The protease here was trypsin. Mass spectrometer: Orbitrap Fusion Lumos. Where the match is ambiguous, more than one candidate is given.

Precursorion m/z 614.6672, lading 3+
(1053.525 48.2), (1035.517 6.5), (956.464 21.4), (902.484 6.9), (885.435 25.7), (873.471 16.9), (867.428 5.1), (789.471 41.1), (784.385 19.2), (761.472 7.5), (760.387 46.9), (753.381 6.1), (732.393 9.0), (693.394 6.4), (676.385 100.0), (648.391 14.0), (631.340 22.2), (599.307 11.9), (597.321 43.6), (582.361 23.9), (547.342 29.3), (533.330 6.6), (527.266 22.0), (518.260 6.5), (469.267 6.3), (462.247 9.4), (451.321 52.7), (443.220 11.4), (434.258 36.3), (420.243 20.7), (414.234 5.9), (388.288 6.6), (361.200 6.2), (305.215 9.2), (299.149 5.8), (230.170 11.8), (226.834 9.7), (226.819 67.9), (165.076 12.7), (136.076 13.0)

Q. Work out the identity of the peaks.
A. 361.20 is y2, 462.25 is y3, 599.31 is y4, 784.39 is y6, 885.44 is y7, 443.22 is y7(2+), 956.46 is y8, 1053.53 is y9, 527.27 is y9(2+), 434.26 is b1, 547.34 is b2, 676.39 is b3, 789.47 is b4, 867.43 is y7-H2O, 1035.52 is y9-H2O, 518.26 is y9-H2O(2+), 732.39 is b11-H2O(2+), 648.39 is a3, 761.47 is a4, 305.22 is cleaved tag

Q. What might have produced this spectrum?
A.
- [TMTpro]-ELELPATGQHTWR: 0.99

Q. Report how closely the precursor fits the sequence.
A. The m/z should be 614.6658 in theory, so the error is +2.2 ppm.

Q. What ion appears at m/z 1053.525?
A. Ion y9 is the peak at m/z 1053.525: the last 9 residues (PATGQHTWR), charge 1+.

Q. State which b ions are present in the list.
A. b1, b2, b3 and b4.